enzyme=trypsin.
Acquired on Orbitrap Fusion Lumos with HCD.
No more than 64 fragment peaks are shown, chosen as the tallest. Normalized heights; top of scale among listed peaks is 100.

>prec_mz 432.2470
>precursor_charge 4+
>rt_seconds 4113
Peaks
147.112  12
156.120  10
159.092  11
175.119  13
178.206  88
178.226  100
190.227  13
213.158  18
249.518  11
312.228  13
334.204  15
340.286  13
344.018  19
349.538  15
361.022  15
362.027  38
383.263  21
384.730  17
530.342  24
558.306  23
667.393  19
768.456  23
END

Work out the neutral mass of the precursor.
1724.959 Da, which is the difference m/z − 1.00728 multiplied by 4.

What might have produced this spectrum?
  LVVAVEEAFTHIK[+114.0429]R (near certain)

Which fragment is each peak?
y1 = 175.12, b2 = 213.16, b3 = 312.23, y4^2+ = 334.20, b4 = 383.26, y5^2+ = 384.73, y3 = 530.34, y8^2+ = 558.31, y4 = 667.39, y5 = 768.46

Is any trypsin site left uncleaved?
No missed cleavages.

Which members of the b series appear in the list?
b2, b3 and b4.